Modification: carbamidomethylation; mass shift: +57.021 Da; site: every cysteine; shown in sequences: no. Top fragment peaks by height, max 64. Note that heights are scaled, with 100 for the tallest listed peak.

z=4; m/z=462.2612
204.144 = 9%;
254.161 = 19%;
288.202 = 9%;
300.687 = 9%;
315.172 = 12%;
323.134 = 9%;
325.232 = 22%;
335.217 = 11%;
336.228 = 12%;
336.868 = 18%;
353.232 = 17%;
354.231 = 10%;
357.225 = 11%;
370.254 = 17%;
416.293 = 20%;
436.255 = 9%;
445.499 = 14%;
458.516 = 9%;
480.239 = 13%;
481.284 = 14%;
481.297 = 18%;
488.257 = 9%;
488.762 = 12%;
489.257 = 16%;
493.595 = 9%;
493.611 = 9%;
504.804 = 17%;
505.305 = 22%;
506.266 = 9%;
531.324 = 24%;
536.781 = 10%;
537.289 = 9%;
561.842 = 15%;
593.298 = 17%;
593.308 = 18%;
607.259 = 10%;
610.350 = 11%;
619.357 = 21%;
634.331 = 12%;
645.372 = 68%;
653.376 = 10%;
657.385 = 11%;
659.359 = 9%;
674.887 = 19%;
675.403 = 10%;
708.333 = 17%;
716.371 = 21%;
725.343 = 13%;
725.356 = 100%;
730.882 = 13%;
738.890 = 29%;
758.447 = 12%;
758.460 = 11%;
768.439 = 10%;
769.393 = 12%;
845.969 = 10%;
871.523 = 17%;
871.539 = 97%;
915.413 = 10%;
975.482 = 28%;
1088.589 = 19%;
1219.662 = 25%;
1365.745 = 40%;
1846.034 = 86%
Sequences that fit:
1. RPVQEDLHLINDKIR (confidence 99%)
Chemical formula: C80H136N26O24
Monoisotopic mass: 1845.0221 Da
Precursor mass error: -3.5 ppm
Share of listed intensity explained: 59%
Bonds covered: 11 of 14
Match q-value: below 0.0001
Source protein: Translation initiation factor IF-3 (infC, A0A3M7LF13)
Position in protein: 13-27
Taxon: Chryseobacterium nematophagum
Precursor neutral mass: 1845.016 Da
Peaks accounted for:
mz,ion
254.161,b2
288.202,y2
325.232,a3
335.217,b3-H2O
336.868,y8+++
353.232,b3
416.293,y3
481.284,b4
488.257,b8++
504.804,y8++
531.324,y4
593.308,b5-NH3
610.350,y10-NH3++
645.372,y5
708.333,b6-NH3
725.356,b6
738.890,y12-NH3++
758.447,y6
871.539,y7
975.482,b8
1088.589,b9
1219.662,y10-NH3
1365.745,y11
1846.034,p

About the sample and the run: The biological material was derived from Chryseobacterium nematophagum. Conditions of this sample: material: culture supernatant (secreted proteins); genotype: wild type; time: overnight culture; extract: TCA precipitation. The proteins were cleaved with trypsin. For these measurements the instrument was timsTOF HT.